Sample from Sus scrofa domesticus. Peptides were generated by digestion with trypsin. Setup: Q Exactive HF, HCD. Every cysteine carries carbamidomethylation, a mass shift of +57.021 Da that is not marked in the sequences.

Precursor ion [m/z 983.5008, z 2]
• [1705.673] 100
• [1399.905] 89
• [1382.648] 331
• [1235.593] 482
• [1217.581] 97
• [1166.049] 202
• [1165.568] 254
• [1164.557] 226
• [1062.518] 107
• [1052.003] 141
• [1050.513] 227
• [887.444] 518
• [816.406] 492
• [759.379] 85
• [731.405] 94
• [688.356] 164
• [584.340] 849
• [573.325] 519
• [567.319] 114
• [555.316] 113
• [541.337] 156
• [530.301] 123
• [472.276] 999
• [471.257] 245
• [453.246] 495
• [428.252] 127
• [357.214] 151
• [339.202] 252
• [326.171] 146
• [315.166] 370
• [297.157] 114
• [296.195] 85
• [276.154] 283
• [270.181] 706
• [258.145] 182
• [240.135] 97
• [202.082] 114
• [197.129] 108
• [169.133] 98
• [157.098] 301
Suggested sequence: (carb)-LLSNLFANYAGADTPVEK
Match probability: 0.90
Modifications: carbamylation on the N-terminus
Precursor error: +1.4 ppm
Share of listed intensity explained: 90%
Bond coverage: 15 of 17
Residues the ladder does not order: P15-V16, E17-K18
Explained peaks:
• [1705.673] 100 = unknown
• [1399.905] 89 = unknown
• [1382.648] 331 = y13
• [1235.593] 482 = y12
• [1217.581] 97 = y12-H2O
• [1166.049] 202 = unknown
• [1165.568] 254 = y11 M+1
• [1164.557] 226 = y11
• [1062.518] 107 = b9-NH3
• [1052.003] 141 = unknown
• [1050.513] 227 = y10
• [887.444] 518 = y9
• [816.406] 492 = y8
• [759.379] 85 = y7
• [731.405] 94 = b6
• [688.356] 164 = y6
• [584.340] 849 = b5
• [573.325] 519 = y5
• [567.319] 114 = b5-NH3
• [555.316] 113 = y5-H2O
• [541.337] 156 = unknown
• [530.301] 123 = unknown
• [472.276] 999 = y4
• [471.257] 245 = b4
• [453.246] 495 = b4-H2O
• [428.252] 127 = int LSNL
• [357.214] 151 = b3
• [339.202] 252 = b3-H2O
• [326.171] 146 = int PVE
• [315.166] 370 = int LSN
• [297.157] 114 = int LSN-H2O
• [296.195] 85 = unknown
• [276.154] 283 = y2
• [270.181] 706 = b2
• [258.145] 182 = y2-H2O
• [240.135] 97 = unknown
• [202.082] 114 = int SN
• [197.129] 108 = int PV
• [169.133] 98 = int PV-CO
• [157.098] 301 = b1